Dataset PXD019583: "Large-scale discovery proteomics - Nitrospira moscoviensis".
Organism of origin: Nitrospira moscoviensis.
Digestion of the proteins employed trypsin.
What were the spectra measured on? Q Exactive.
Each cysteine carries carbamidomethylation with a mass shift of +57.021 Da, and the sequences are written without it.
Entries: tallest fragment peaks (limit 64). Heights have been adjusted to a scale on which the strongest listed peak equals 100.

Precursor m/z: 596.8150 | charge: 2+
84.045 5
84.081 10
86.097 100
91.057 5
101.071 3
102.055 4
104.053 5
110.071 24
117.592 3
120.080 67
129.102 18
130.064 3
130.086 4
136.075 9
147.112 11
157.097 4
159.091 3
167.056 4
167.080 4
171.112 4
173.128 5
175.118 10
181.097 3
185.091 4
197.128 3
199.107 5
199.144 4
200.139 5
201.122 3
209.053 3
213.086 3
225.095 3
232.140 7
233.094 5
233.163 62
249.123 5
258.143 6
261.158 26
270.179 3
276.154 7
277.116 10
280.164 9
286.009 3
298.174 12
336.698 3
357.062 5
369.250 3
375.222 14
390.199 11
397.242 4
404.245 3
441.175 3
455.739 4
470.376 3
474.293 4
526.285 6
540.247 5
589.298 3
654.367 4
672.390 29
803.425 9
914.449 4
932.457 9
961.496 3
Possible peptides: {"LFEMPTVVEK": "high, 99%"}
Modifications: none
Matched intensity: 74%
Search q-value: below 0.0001
Protein: Uncharacterized protein (NITMOv2_3628, A0A0K2GGD6)
Location: 273-282
Protein's organism: Nitrospira moscoviensis
Order not fixed by the main ion series: L1-F2, P5-T6
Identified fragments: 86.097 (imm(L/I)), 120.080 (imm(F)), 233.163 (a(2)), 672.390 (y(6)), 261.158 (b(2)), 129.102 (y(1)-H2O), 375.222 (y(3)), 298.174 (int PTV), 147.112 (y(1)), 390.199 (b(3)), 84.081 (imm(K-NH3)), 277.116 (int FE), 803.425 (y(7)), 280.164 (int PTV-H2O), 276.154 (y(2)), 526.285 (int PTVVE), 258.143 (y(2)-H2O), 199.107 (int PT), 84.045 (imm(E-H2O)), 173.128 (int TV-CO), 249.123 (int FE-CO), 104.053 (imm(M)), 130.086 (y(1)-NH3), 397.242 (int PTVV), 171.112 (int PT-CO), 102.055 (imm(E)), 199.144 (int VV), 474.293 (y(4)), 336.698 (y(6)++), 181.097 (int PT-H2O), 201.122 (int TV)